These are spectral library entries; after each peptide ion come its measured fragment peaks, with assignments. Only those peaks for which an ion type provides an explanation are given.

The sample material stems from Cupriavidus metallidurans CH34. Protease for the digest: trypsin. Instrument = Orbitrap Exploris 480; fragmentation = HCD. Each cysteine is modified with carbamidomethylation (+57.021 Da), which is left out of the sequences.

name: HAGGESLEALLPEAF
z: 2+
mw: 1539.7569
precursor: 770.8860
166.086=28 "y1", 237.123=18 "y2", 298.139=77 "PEA internal",
348.154=8 "y3-H2O", 391.176=20 "b8++", 452.192=8 "b5",
463.218=81 "y4", 652.308=15 "b7", 781.348=37 "b8",
852.379=92 "b9", 937.473=21 "a10", 947.447=12 "b10-H2O",
965.469=100 "b10", 1050.559=13 "a11", 1060.543=11 "b11-H2O",
1078.550=67 "b11"
Posterior probability: 0.99

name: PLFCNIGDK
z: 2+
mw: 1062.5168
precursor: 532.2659
120.081=15 "Imm-F", 130.087=10 "y1-NH3", 147.113=17 "y1",
183.149=100 "a2", 211.144=29 "b2", 308.105=12 "FC internal",
319.162=17 "y3", 422.152=14 "FCN internal", 432.246=17 "y4",
546.290=16 "y5", 706.321=25 "y6", 853.389=41 "y7",
966.472=29 "y8"
Posterior probability: 0.99